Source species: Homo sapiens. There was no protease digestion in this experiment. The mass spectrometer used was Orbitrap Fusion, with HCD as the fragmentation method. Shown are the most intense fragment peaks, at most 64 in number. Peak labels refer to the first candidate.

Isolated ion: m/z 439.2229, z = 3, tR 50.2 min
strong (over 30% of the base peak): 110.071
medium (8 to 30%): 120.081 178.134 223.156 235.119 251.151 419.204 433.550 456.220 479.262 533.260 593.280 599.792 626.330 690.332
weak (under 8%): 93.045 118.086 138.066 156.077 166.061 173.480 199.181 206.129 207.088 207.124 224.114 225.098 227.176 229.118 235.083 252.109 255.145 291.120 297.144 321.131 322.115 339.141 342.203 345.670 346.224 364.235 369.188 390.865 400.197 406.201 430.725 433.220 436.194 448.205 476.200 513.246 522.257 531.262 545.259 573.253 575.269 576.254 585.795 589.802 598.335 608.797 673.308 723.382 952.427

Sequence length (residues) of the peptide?
Residues: 11.

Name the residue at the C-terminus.
Valine, written V.

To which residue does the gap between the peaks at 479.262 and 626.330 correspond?
The match is phenylalanine (F): gap 147.068, residue mass 147.068.

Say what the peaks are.
110.07	immonium H
118.09	y1
120.08	immonium F
199.18	int LL-CO
207.09	int HS-H2O
207.12	int PH-CO
223.16	a2
224.11	int NH-CO
225.10	int HS
227.18	int LL
229.12	int LD
235.12	int PH
251.15	b2
252.11	int NH
255.15	y2
297.14	y5(2+)
321.13	int HSN-H2O
339.14	int HSN
342.20	int LLD
345.67	y6(2+)
346.22	b3-H2O
364.24	b3
369.19	y3
419.20	y7(2+)
430.73	b7(2+)
433.22	parent-H2O(3+)
433.55	parent-NH3(3+)
436.19	int PHSN
456.22	y4
476.20	int HSNH
479.26	b4
522.26	b9-H2O(2+)
531.26	b9(2+)
533.26	y9(2+)
573.25	int PHSNH
575.27	y5-H2O
576.25	y5-NH3
589.80	y10(2+)
593.28	y5
598.34	a5
599.79	b10(2+)
626.33	b5
673.31	y6-NH3
690.33	y6
723.38	b6
952.43	y8

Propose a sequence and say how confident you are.
HLLDFPHSNHV, high, 99%

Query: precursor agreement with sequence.
The deviation from the calculated m/z of 439.2229 is 0.0 ppm.

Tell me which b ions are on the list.
b2, b3, b4, b5, b6, b7, b9 and b10.

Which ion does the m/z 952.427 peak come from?
What appears at m/z 952.427 is y8, namely the last 8 residues (DFPHSNHV), charge 1+.